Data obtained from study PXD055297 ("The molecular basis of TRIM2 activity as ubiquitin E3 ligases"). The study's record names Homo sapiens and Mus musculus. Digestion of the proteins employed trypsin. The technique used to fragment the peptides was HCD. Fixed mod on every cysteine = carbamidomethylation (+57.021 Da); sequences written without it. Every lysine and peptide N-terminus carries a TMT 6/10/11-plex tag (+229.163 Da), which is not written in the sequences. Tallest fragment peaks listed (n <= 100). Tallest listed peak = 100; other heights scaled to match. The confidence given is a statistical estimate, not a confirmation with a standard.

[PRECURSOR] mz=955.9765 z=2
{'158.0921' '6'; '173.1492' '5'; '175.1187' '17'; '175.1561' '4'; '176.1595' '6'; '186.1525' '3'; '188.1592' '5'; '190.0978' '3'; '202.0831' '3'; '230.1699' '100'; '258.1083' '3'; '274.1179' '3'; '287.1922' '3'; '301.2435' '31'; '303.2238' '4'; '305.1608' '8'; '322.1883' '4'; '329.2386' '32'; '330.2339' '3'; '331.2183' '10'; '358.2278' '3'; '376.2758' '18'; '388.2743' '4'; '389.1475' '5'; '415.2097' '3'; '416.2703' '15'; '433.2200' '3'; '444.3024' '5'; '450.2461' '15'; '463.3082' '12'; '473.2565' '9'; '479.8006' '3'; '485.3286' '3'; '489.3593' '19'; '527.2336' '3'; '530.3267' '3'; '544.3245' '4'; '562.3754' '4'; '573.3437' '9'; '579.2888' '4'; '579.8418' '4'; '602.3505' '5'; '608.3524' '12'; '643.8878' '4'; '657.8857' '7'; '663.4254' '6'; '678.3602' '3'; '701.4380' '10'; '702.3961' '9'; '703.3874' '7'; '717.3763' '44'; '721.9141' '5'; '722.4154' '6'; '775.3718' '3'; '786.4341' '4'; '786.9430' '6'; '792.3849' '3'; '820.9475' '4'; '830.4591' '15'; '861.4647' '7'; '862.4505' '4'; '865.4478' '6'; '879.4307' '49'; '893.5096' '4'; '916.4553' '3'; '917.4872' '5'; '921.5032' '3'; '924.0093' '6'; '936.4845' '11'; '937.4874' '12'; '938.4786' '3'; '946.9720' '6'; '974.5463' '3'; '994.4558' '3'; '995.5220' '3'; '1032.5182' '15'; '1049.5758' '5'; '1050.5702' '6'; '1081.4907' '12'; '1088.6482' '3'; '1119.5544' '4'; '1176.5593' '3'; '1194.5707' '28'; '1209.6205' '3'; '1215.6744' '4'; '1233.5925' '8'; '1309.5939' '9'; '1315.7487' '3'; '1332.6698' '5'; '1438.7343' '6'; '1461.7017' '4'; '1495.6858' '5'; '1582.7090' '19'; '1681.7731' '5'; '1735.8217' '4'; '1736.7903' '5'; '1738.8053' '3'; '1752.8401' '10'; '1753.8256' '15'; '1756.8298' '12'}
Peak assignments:
158.09	y1-NH3+
175.12	y1+
202.08	int. SN
230.17	cleaved tag
258.11	int. EQ
274.12	int. SW
301.24	a1+
305.16	y2-NH3+
322.19	y2+
329.24	b1+
388.27	a2+
389.15	int. SWD
416.27	b2+
433.22	y3-NH3+
450.25	y3+
579.29	y4+
602.35	b3+
678.36	y5+
717.38	b4+
775.37	y6-NH3+
830.46	b5+
879.43	y7+
917.49	b6+
946.97	parent-H2O++
994.46	y8+
1032.52	b7+
1081.49	y9+
1119.55	b8+
1176.56	y10-H2O+
1194.57	y10+
1233.59	b9+
1309.59	y11+
1332.67	b10+
1461.70	b11+
1495.69	y12+
1582.71	y13+
Best hit: VSWDISDSNVEQFR [near certain]
Mods: only the fixed ones
Theoretical neutral mass: 1909.9373 Da
Precursor error: +0.6 ppm
Backbone bonds with an ion: 13 of 13
Protein's organism: Mus musculus
Neutral mass: 1909.938 Da
Stretches of unproven order: none